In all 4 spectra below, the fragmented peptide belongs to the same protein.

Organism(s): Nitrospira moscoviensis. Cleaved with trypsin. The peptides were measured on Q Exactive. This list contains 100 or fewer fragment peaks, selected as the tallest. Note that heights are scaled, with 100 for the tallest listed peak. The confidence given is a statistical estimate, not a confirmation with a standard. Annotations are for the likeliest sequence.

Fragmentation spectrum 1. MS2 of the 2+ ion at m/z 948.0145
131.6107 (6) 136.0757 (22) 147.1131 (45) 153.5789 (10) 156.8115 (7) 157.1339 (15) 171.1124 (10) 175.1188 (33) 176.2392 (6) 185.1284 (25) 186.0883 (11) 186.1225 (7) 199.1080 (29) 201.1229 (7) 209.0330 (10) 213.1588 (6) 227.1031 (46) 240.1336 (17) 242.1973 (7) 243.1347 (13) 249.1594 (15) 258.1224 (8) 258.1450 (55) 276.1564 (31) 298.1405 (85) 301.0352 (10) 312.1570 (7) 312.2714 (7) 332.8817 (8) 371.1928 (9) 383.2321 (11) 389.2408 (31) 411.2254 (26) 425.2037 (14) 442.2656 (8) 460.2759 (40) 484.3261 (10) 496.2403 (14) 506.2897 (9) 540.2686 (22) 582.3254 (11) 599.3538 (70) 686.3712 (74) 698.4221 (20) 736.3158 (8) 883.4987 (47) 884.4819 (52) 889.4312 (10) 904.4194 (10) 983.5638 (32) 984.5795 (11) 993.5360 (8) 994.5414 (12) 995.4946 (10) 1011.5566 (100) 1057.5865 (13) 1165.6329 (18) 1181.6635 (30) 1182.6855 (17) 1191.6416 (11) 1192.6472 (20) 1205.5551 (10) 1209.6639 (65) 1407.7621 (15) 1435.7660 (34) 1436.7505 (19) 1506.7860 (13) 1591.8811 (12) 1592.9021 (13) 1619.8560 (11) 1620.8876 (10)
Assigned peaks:
- 147.11: y1
- 276.16: y2
- 389.24: y3
- 460.28: y4
- 686.37: y6
- 884.48: y8
- 484.33: b4
- 599.35: b5
- 698.42: b6
- 883.50: b8
- 1011.56: b9
- 506.29: b9++
- 1209.66: b11
- 1435.77: b13
- 1506.79: b14
- 1619.86: b15
- 258.15: y2-H2O
- 442.27: y4-H2O
- 995.49: y9-NH3
- 582.33: b5-NH3
- 993.54: b9-H2O
- 994.54: b9-NH3
- 1191.64: b11-H2O
- 1192.65: b11-NH3
- 242.20: a2
- 983.56: a9
- 1181.66: a11
- 1407.76: a13
- 1591.88: a15
- 157.13: int AL-CO
- 171.11: int PT-CO
- 185.13: int AL
- 186.09: int GQ
- 199.11: int PT
- 227.10: int PE
- 243.13: int LE
- 298.14: int PEA
- 411.23: int PEAL
- 425.20: int PTPE
- 496.24: int PTPEA
- 540.27: int PEALE
Rank 1: RLTLDVGQQPTPEALEK
ID confidence: 99%

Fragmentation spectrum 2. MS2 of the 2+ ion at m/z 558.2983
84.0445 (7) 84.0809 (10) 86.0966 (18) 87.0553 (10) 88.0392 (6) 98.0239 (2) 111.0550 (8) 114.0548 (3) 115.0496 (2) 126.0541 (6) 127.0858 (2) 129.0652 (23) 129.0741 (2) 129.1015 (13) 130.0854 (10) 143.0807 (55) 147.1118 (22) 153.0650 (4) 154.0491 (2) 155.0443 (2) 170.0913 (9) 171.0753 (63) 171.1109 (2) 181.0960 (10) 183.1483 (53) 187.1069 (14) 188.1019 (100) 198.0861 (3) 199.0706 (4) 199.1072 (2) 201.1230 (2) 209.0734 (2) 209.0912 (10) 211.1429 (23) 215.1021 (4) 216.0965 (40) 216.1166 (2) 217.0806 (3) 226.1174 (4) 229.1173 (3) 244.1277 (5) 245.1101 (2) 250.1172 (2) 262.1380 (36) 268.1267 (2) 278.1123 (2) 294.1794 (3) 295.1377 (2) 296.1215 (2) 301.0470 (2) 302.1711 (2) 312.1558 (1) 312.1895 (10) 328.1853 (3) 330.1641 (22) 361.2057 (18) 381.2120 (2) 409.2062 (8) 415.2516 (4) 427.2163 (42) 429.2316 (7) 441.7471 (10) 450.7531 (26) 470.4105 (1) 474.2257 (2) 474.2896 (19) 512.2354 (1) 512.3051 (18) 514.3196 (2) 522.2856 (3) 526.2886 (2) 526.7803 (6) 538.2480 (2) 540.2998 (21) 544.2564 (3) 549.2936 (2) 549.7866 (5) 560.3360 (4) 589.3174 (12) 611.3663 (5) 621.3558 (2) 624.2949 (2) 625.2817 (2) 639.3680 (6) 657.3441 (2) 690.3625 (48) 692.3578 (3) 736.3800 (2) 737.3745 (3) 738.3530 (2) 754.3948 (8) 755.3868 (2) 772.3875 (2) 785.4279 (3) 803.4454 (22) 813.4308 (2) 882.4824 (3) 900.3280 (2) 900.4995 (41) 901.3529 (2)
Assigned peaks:
- 147.11: y1
- 262.14: y2
- 361.21: y3
- 474.29: y4
- 589.32: y5
- 690.36: y6
- 803.45: y7
- 900.50: y8
- 450.75: y8++
- 216.10: b2
- 755.39: b7
- 129.10: y1-H2O
- 130.09: y1-NH3
- 244.13: y2-H2O
- 245.11: y2-NH3
- 785.43: y7-H2O
- 882.48: y8-H2O
- 441.75: y8-H2O++
- 198.09: b2-H2O
- 199.07: b2-NH3
- 295.14: b3-H2O
- 296.12: b3-NH3
- 409.21: b4-NH3
- 624.29: b6-H2O
- 625.28: b6-NH3
- 737.37: b7-H2O
- 87.06: a1
- 188.10: a2
- 549.29: prec-H2O++
- 549.79: prec-NH3++
- 171.11: int TP-CO
- 181.10: int TP-H2O
- 183.15: int PL-CO
- 187.11: int VD-CO
- 199.11: int TP
- 201.12: int DI-CO
- 211.14: int PL
- 215.10: int VD
- 217.08: int TD
- 229.12: int DI
- 294.18: int TPL-H2O
- 312.16: int LTD-H2O
- 312.19: int TPL
- 328.19: int DIV
- 330.16: int LTD
- 427.22: int PLTD
- 429.23: int TDIV
- 540.30: int PLTDI
- 639.37: int PLTDIV
- 84.08: immonium K-NH3
- 86.10: immonium L/I
- 88.04: immonium D
Rank 1: NTPLTDIVDK
ID confidence: 99%

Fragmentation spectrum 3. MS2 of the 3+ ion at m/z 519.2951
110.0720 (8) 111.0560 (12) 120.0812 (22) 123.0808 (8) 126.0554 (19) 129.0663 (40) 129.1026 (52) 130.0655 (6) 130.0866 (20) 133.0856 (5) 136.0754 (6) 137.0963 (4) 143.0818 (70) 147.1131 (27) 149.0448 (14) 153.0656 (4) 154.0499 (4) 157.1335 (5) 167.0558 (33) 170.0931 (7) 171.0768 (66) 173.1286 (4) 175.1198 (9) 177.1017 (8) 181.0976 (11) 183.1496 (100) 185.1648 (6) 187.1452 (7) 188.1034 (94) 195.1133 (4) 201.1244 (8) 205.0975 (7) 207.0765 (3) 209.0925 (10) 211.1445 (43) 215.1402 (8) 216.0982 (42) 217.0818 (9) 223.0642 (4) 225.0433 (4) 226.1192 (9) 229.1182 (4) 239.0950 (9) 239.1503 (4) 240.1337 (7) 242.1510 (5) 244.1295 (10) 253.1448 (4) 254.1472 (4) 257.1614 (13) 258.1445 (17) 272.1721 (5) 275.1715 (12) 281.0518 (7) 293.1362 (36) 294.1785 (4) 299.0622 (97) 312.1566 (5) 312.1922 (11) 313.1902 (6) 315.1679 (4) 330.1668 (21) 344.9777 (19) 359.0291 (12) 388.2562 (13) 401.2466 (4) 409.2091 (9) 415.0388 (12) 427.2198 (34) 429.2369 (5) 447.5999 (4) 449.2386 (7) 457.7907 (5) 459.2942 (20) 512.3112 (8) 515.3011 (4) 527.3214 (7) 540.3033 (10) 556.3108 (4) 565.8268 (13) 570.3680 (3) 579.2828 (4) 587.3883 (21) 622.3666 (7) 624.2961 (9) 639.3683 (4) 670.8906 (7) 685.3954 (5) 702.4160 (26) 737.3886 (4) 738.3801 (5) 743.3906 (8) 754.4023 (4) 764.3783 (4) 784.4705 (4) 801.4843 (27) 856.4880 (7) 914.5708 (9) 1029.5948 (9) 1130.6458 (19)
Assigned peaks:
- 147.11: y1
- 275.17: y2
- 388.26: y3
- 459.29: y4
- 587.39: y5
- 702.42: y6
- 801.48: y7
- 401.25: y7++
- 914.57: y8
- 457.79: y8++
- 1029.59: y9
- 515.30: y9++
- 1130.65: y10
- 565.83: y10++
- 622.37: y11++
- 670.89: y12++
- 447.60: y12+++
- 216.10: b2
- 129.10: y1-H2O
- 130.09: y1-NH3
- 257.16: y2-H2O
- 258.14: y2-NH3
- 570.37: y5-NH3
- 685.40: y6-NH3
- 409.21: b4-NH3
- 624.30: b6-H2O
- 737.39: b7-H2O
- 188.10: a2
- 312.16: int LTD-H2O
- 312.19: int TPL
- 313.19: int ALQ
- 315.17: int DKA
- 330.17: int LTD
- 427.22: int PLTD
- 429.24: int TDIV
- 540.30: int PLTDI
- 639.37: int PLTDIV
Rank 1: NTPLTDIVDKALQK
ID confidence: 99%

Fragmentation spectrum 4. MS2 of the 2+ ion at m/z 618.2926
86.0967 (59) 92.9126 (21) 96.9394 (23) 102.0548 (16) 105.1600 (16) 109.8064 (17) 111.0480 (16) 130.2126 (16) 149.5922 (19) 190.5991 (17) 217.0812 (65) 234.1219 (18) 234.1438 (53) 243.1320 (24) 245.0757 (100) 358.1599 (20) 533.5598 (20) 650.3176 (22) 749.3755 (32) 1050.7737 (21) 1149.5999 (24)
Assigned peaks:
- 234.14: y2
- 650.32: y6
- 749.38: y7
- 245.08: b2
- 358.16: b3
- 217.08: a2
- 243.13: int EL
- 86.10: immonium L/I
- 102.05: immonium E
Rank 1: DELEVMAVDSK
ID confidence: 99%

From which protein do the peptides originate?
ATP-citrate lyase, beta subunit (aclB, A0A0K2G827).

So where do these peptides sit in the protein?
RLTLDVGQQPTPEALEK (137-153), DELEVMAVDSK (236-246), NTPLTDIVDK (385-394), NTPLTDIVDKALQK (385-398).

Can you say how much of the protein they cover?
The peptides cover 42 of the 398 residues, i.e. 11%.